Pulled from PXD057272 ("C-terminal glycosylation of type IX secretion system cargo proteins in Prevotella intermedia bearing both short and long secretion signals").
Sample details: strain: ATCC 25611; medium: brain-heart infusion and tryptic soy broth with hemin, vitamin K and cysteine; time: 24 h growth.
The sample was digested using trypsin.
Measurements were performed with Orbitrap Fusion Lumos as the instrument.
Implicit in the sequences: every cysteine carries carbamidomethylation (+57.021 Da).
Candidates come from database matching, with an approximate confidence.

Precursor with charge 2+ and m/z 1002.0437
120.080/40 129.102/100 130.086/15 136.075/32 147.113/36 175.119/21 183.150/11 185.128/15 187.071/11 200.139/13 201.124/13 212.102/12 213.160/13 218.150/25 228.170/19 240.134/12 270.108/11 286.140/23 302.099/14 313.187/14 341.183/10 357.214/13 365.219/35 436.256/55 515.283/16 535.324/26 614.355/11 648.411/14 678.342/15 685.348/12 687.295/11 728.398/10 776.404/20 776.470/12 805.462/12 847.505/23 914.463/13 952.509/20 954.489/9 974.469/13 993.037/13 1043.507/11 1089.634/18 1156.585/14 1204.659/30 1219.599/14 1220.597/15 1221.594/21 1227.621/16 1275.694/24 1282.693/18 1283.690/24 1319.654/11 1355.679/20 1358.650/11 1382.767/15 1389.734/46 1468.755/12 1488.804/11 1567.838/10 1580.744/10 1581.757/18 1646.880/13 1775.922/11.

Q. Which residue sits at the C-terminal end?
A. K = lysine.

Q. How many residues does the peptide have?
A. It contains 19 residues.

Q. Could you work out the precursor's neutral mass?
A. 2002.073 Da, i.e. (m/z − 1.00728) × 2.

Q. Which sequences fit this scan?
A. VKEGTVNADEIAQLVAFAK
Match confidence: very strong, 99%

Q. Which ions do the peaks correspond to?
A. y1 +K (147.113) | y2 +A (218.150) | y3 +F (365.219) | y4 +A (436.256) | y5 +V (535.324) | y6 +L (648.411) | y7 +Q (776.470) | y8 +A (847.505) | y10 +EI (1089.634) | y11 +D (1204.659) | y12 +A (1275.694) | y13 +N (1389.734) | y14 +V (1488.804) | y16 +GT (1646.880) | y17 +E (1775.922) | y18++ +K (952.509) | b2 +VK (228.170) | b3 +E (357.214) | b5 +GT (515.283) | b6 +V (614.355) | b7 +N (728.398) | b9 +AD (914.463) | b10 +E (1043.507) | b11 +I (1156.585) | b12 +A (1227.621) | b13 +Q (1355.679) | b13++ (678.342) | b14 +L (1468.755) | b15 +V (1567.838) | y1-H2O (129.102) | y1-NH3 (130.086) | y2-H2O (200.139) | y2-NH3 (201.124) | parent-H2O++ (993.037) | IA internal (185.128) | EG internal (187.071) | LV internal (213.160) | IAQ internal (313.187) | imm(F) (120.080)